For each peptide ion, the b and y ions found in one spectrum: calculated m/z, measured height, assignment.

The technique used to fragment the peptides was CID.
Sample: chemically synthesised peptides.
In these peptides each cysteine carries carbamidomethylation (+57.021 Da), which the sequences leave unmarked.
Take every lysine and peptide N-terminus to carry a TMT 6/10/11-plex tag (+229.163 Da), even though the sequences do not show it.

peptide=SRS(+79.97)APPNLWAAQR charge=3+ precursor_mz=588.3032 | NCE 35
175.119   5 (y1+)
223.130   5 (y4++)
237.155   17 (b2++)
303.178   7 (y2+)
316.169   4 (y5++)
317.202   3 (b1+)
320.654   21 (b3++)
356.173   12 (b4++)
372.711   3 (y6++)
374.215   9 (y3+)
404.699   9 (b5++)
445.252   26 (y4+)
453.226   7 (b6++)
473.303   18 (b2+)
478.259   9 (y8++)
510.247   22 (b7++)
526.785   100 (y9++)
562.304   72 (y10++)
566.789   89 (b8++)
631.331   44 (y5+)
640.302   3 (b3+)
645.803   15 (y11++)
659.829   16 (b9++)
695.348   18 (b10++)
711.339   17 (b4+)
723.854   3 (y12++)
730.866   17 (b11++)
744.415   23 (y6+)
794.895   17 (b12++)
808.392   2 (b5+)
858.458   6 (y7+)
905.444   1 (b6+)
955.511   22 (y8+)
1019.487   6 (b7+)
1052.564   56 (y9+)
1123.601   16 (y10+)

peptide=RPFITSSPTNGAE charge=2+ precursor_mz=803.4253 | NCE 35
386.271   9 (b1+)
466.282   1 (b6++)
509.798   3 (b7++)
558.324   4 (b8++)
588.262   9 (y6+)
608.848   6 (b9++)
630.393   5 (b3+)
665.869   100 (b10++)
675.294   5 (y7+)
694.380   39 (b11++)
729.899   49 (b12++)
743.477   7 (b4+)
762.326   5 (y8+)
844.524   4 (b5+)
931.556   4 (b6+)
1018.588   16 (b7+)
1216.689   5 (b9+)
1220.579   3 (y12+)
1330.732   2 (b10+)

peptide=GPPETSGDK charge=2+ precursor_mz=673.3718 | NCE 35
287.192   24 (b1+)
376.276   97 (y1+)
384.244   5 (b2+)
433.227   8 (y6++)
481.297   7 (b3+)
491.303   8 (y2+)
530.280   88 (y8++)
548.324   13 (y3+)
610.340   36 (b4+)
635.356   22 (y4+)
711.387   8 (b5+)
736.404   39 (y5+)
798.419   6 (b6+)
855.441   5 (b7+)
865.446   8 (y6+)
962.499   18 (y7+)
970.468   100 (b8+)
1059.552   33 (y8+)

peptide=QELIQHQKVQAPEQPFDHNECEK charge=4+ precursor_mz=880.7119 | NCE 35
358.229   3 (b1+)
376.276   10 (y1+)
454.721   2 (y5++)
487.271   7 (b2+)
488.629   5 (b8+++)
489.782   3 (b6++)
505.318   5 (y2+)
521.652   3 (b9+++)
523.250   11 (y6++)
553.811   2 (b7++)
554.586   3 (y11+++)
564.338   7 (b10+++)
580.764   7 (y7++)
588.017   5 (b11+++)
600.355   7 (b3+)
610.616   2 (y13+++)
620.368   3 (b12+++)
653.302   2 (y14+++)
654.298   2 (y8++)
663.383   5 (b13+++)
665.349   18 (y3+)
702.824   31 (y9++)
706.069   16 (b14+++)
713.440   7 (b4+)
732.440   18 (b8++)
738.420   7 (b15+++)
766.854   7 (y10++)
781.975   13 (b9++)
787.442   8 (b16+++)
794.392   20 (y4+)
805.411   11 (y16+++)
825.785   30 (b17+++)
831.375   8 (y11++)
841.498   21 (b5+)
846.004   52 (b10++)
848.097   100 (y17+++)
871.471   41 (b18+++)
893.783   3 (y18+++)
908.435   20 (y5+)
909.485   28 (b19+++)
915.420   10 (y13++)
952.500   15 (b20+++)
978.557   5 (b6+)
979.449   5 (y14++)
994.570   31 (b13++)
1005.843   2 (b21+++)
1011.859   10 (y21+++)
1028.983   7 (y15++)
1045.493   10 (y6+)
1054.873   8 (y22+++)
1058.599   20 (b14++)
1106.616   3 (b7+)
1160.520   7 (y7+)
1180.660   11 (b16++)
1207.612   2 (y16++)
1238.173   16 (b17++)
1307.589   3 (y8+)
1404.641   5 (y9+)
1562.942   3 (b9+)
1758.795   2 (y12+)
1762.038   2 (b11+)

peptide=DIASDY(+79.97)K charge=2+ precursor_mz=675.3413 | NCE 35
345.197   58 (b1+)
376.276   10 (y1+)
411.186   1 (y4++)
446.704   1 (y5++)
458.281   49 (b2+)
529.318   50 (b3+)
616.350   9 (b4+)
619.305   96 (y2+)
731.377   100 (b5+)
734.332   12 (y3+)
821.364   43 (y4+)
892.401   57 (y5+)
974.407   11 (b6+)
1005.486   38 (y6+)

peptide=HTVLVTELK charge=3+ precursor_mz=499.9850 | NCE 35
284.176   3 (b3++)
309.705   2 (y3++)
340.718   28 (b4++)
360.229   28 (y4++)
367.229   2 (b1+)
376.276   89 (y1+)
390.252   51 (b5++)
409.763   8 (y5++)
440.776   36 (b6++)
466.305   7 (y6++)
468.277   6 (b2+)
489.360   61 (y2+)
505.298   22 (b7++)
561.840   100 (b8++)
566.363   1 (y8++)
567.345   13 (b3+)
618.402   23 (y3+)
680.429   14 (b4+)
719.450   17 (y4+)
779.498   21 (b5+)
818.518   2 (y5+)
880.545   3 (b6+)